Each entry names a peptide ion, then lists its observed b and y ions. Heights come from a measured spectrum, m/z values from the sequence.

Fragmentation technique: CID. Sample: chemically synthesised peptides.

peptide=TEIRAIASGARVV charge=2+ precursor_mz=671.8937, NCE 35
- mz:231.098 int:10 b2
- mz:373.256 int:10 y3
- mz:450.251 int:10 b9^2
- mz:500.283 int:40 b4
- mz:501.314 int:50 y5
- mz:556.849 int:999 y11^2
- mz:563.820 int:200 b11^2
- mz:571.320 int:10 b5
- mz:588.346 int:30 y6
- mz:613.354 int:80 b12^2
- mz:621.370 int:20 y12^2
- mz:659.383 int:60 y7
- mz:684.404 int:20 b6
- mz:755.441 int:20 b7
- mz:772.468 int:40 y8
- mz:842.473 int:20 b8
- mz:843.505 int:90 y9
- mz:970.532 int:20 b10

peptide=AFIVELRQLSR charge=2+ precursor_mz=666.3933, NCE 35
- mz:219.113 int:330 b2
- mz:262.151 int:120 y2
- mz:330.201 int:30 y5^2
- mz:332.197 int:360 b3
- mz:375.235 int:110 y3
- mz:386.743 int:999 y6^2
- mz:415.250 int:40 b7^2
- mz:431.265 int:90 b4
- mz:451.264 int:50 y7^2
- mz:479.279 int:20 b8^2
- mz:500.799 int:170 y8^2
- mz:503.294 int:500 y4
- mz:535.821 int:30 b9^2
- mz:557.341 int:240 y9^2
- mz:560.308 int:130 b5
- mz:579.338 int:20 b10^2
- mz:630.875 int:90 y10^2
- mz:659.395 int:30 y5
- mz:673.392 int:30 b6
- mz:772.479 int:140 y6
- mz:829.493 int:260 b7
- mz:901.521 int:80 y7
- mz:957.552 int:150 b8
- mz:1000.590 int:80 y8
- mz:1070.636 int:240 b9
- mz:1113.674 int:50 y9
- mz:1157.668 int:450 b10

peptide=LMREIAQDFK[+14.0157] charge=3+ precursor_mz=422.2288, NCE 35
- mz:161.128 int:20 y1
- mz:245.132 int:30 b2
- mz:265.641 int:20 b4^2
- mz:276.145 int:60 y4^2
- mz:308.197 int:999 y2
- mz:311.663 int:80 y5^2
- mz:322.183 int:80 b5^2
- mz:357.702 int:140 b6^2
- mz:401.233 int:20 b3
- mz:479.245 int:340 b8^2
- mz:510.777 int:320 y8^2
- mz:530.276 int:50 b4
- mz:551.282 int:320 y4
- mz:576.298 int:200 y9^2
- mz:622.320 int:160 y5
- mz:643.360 int:120 b5
- mz:714.397 int:90 b6

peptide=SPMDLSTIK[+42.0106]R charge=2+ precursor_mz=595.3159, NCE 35
- mz:175.119 int:30 y1
- mz:185.092 int:20 b2
- mz:316.133 int:30 b3
- mz:345.224 int:210 y2
- mz:431.159 int:320 b4
- mz:458.309 int:180 y3
- mz:503.273 int:120 y8^2
- mz:544.244 int:400 b5
- mz:551.800 int:280 y9^2
- mz:559.356 int:420 y4
- mz:631.276 int:100 b6
- mz:646.388 int:999 y5
- mz:732.323 int:130 b7
- mz:759.472 int:370 y6
- mz:845.407 int:50 b8
- mz:874.499 int:450 y7
- mz:1005.540 int:220 y8
- mz:1015.513 int:80 b9

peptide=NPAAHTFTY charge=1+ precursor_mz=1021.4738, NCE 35
- mz:354.177 int:30 b4
- mz:491.236 int:230 b5
- mz:531.245 int:50 y4
- mz:592.284 int:380 b6
- mz:668.304 int:420 y5
- mz:739.352 int:999 b7
- mz:810.378 int:170 y7
- mz:840.400 int:619 b8
- mz:907.431 int:260 y8

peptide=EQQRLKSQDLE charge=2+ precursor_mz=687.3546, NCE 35
- mz:258.108 int:30 b2
- mz:261.145 int:40 y2
- mz:360.182 int:10 y6^2
- mz:376.171 int:50 y3
- mz:386.167 int:20 b3
- mz:392.227 int:20 b6^2
- mz:435.743 int:10 b7^2
- mz:494.775 int:20 y8^2
- mz:499.773 int:150 b8^2
- mz:504.230 int:40 y4
- mz:542.268 int:280 b4
- mz:557.286 int:999 b9^2
- mz:558.804 int:160 y9^2
- mz:591.262 int:689 y5
- mz:613.828 int:430 b10^2
- mz:622.833 int:549 y10^2
- mz:655.352 int:639 b5
- mz:719.357 int:150 y6
- mz:783.447 int:919 b6
- mz:832.441 int:70 y7
- mz:870.479 int:90 b7
- mz:988.542 int:60 y8
- mz:998.538 int:100 b8
- mz:1113.565 int:130 b9
- mz:1116.601 int:60 y9
- mz:1226.649 int:10 b10

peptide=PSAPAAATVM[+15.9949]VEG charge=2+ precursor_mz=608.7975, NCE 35
- mz:256.129 int:40 b3
- mz:304.150 int:20 y3
- mz:424.219 int:110 b5
- mz:451.186 int:190 y4
- mz:495.256 int:330 b6
- mz:550.254 int:200 y5
- mz:566.293 int:999 b7
- mz:651.302 int:889 y6
- mz:667.341 int:190 b8
- mz:722.339 int:310 y7
- mz:766.409 int:200 b9
- mz:793.376 int:160 y8
- mz:913.445 int:70 b10
- mz:961.466 int:130 y10
- mz:1012.513 int:110 b11

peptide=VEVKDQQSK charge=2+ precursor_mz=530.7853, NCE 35
- mz:228.644 int:60 b4^2
- mz:229.118 int:230 b2
- mz:234.145 int:30 y2
- mz:303.148 int:20 y5^2
- mz:328.187 int:50 b3
- mz:362.203 int:20 y3
- mz:367.196 int:60 y6^2
- mz:416.730 int:999 y7^2
- mz:456.282 int:30 b4
- mz:457.733 int:20 b8^2
- mz:481.251 int:130 y8^2
- mz:490.262 int:210 y4
- mz:571.309 int:190 b5
- mz:605.289 int:350 y5
- mz:699.367 int:30 b6
- mz:733.384 int:290 y6
- mz:827.426 int:40 b7
- mz:832.452 int:390 y7
- mz:914.458 int:50 b8
- mz:961.495 int:20 y8

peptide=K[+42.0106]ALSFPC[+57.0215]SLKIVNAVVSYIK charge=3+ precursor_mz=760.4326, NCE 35
- mz:242.150 int:40 b2
- mz:355.234 int:100 b3
- mz:442.266 int:20 b4
- mz:510.292 int:20 y4
- mz:589.334 int:40 b5
- mz:609.361 int:20 y5
- mz:617.382 int:20 y11^2
- mz:644.360 int:30 b11^2
- mz:673.924 int:20 y12^2
- mz:686.387 int:10 b6
- mz:693.894 int:10 b12^2
- mz:708.429 int:20 y6
- mz:717.440 int:20 y13^2
- mz:750.916 int:20 b13^2
- mz:779.466 int:20 y7
- mz:786.434 int:10 b14^2
- mz:797.455 int:10 y14^2
- mz:846.418 int:430 b7
- mz:893.509 int:70 y8
- mz:919.516 int:240 y16^2
- mz:933.450 int:10 b8
- mz:963.032 int:649 y17^2
- mz:992.578 int:50 y9
- mz:1010.550 int:50 b18^2
- mz:1019.574 int:999 y18^2
- mz:1046.534 int:30 b9
- mz:1055.093 int:130 y19^2
- mz:1067.093 int:20 b19^2
- mz:1105.662 int:40 y10
- mz:1233.757 int:10 y11

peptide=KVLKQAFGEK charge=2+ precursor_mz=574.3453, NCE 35
- mz:228.171 int:91 b2
- mz:276.155 int:18 y2
- mz:333.177 int:164 y3
- mz:341.255 int:164 b3
- mz:404.222 int:327 y7^2
- mz:460.764 int:200 y8^2
- mz:469.350 int:164 b4
- mz:480.245 int:200 y4
- mz:501.293 int:218 b9^2
- mz:510.298 int:926 y9^2
- mz:551.282 int:218 y5
- mz:597.408 int:18 b5
- mz:668.445 int:73 b6
- mz:679.341 int:363 y6
- mz:807.436 int:472 y7
- mz:815.514 int:127 b7
- mz:872.535 int:73 b8
- mz:920.520 int:999 y8
- mz:1001.578 int:490 b9
- mz:1019.588 int:563 y9

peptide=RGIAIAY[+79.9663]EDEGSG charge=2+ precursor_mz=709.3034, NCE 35
- mz:220.093 int:30 y3
- mz:327.214 int:30 b3
- mz:349.135 int:30 y4
- mz:398.251 int:60 b4
- mz:413.205 int:10 b7^2
- mz:464.162 int:50 y5
- mz:477.726 int:20 b8^2
- mz:511.335 int:400 b5
- mz:535.239 int:60 b9^2
- mz:582.372 int:230 b6
- mz:593.205 int:170 y6
- mz:599.761 int:210 b10^2
- mz:628.271 int:480 b11^2
- mz:671.787 int:999 b12^2
- mz:825.402 int:260 b7
- mz:836.235 int:140 y7
- mz:907.272 int:210 y8
- mz:954.444 int:160 b8
- mz:1020.356 int:40 y9
- mz:1069.471 int:200 b9
- mz:1091.393 int:40 y10
- mz:1198.514 int:380 b10
- mz:1255.535 int:120 b11

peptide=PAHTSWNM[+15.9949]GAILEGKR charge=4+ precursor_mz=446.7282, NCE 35
- mz:169.097 int:68 b2
- mz:175.119 int:68 y1
- mz:180.621 int:45 y3^2
- mz:201.459 int:45 y5^3
- mz:204.106 int:23 b4^2
- mz:239.154 int:45 y6^3
- mz:245.143 int:68 y4^2
- mz:247.622 int:91 b5^2
- mz:301.685 int:159 y5^2
- mz:306.156 int:68 b3
- mz:330.852 int:182 y9^3
- mz:340.661 int:114 b6^2
- mz:358.227 int:136 y6^2
- mz:360.235 int:136 y3
- mz:368.866 int:250 y10^3
- mz:393.745 int:114 y7^2
- mz:397.683 int:227 b7^2
- mz:407.204 int:68 b4
- mz:422.256 int:954 y8^2
- mz:430.892 int:999 y11^3
- mz:459.903 int:68 y12^3
- mz:471.200 int:250 b8^2
- mz:489.278 int:182 y4
- mz:494.236 int:227 b5
- mz:495.774 int:659 y9^2
- mz:499.711 int:45 b9^2
- mz:535.230 int:114 b10^2
- mz:537.265 int:23 b15^3
- mz:539.272 int:159 y14^3
- mz:552.795 int:386 y10^2
- mz:562.951 int:114 y15^3
- mz:591.772 int:114 b11^2
- mz:602.362 int:114 y5
- mz:645.835 int:500 y11^2
- mz:648.314 int:68 b12^2
- mz:680.315 int:91 b6
- mz:689.351 int:68 y12^2
- mz:715.446 int:68 y6
- mz:794.358 int:45 b7